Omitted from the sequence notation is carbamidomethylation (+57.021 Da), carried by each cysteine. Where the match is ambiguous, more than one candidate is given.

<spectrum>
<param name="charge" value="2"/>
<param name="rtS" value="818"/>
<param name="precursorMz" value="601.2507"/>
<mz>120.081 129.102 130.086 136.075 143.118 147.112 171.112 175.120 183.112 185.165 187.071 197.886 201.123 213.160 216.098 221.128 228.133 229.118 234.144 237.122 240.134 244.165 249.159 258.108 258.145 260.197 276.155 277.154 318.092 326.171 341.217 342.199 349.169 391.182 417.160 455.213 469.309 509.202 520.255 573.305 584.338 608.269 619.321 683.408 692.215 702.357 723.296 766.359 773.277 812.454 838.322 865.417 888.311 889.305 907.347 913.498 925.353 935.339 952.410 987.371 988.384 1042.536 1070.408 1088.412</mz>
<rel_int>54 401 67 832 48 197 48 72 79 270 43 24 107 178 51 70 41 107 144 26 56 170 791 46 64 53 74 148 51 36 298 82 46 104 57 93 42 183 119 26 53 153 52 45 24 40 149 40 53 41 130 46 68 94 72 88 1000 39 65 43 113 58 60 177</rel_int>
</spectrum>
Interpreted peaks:
147.112 y1 +K
234.144 y2 +S
349.169 y3 +D
509.202 y4 +C
608.269 y5 +V
723.296 y6 +D
838.322 y7 +D
925.353 y8 +S
1088.412 y9 +Y
277.154 b2 +LY
129.102 y1-H2O
130.086 y1-NH3
907.347 y8-H2O
1070.408 y9-H2O
249.159 a2
318.092 internal SDD
417.160 internal SDDV
136.075 Imm-Y
Best match: LYSDDVCDSK
Estimated confidence: 0.90
Lower-ranked matches: none found
Monoisotopic mass: 1200.4969 Da
Precursor error: -8.3 ppm
Matched intensity: 57%
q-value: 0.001
Measured neutral mass: 1200.487 Da
Residues whose order the peaks leave open: none

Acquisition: Digestion protease: trypsin. The method of fragmentation was HCD.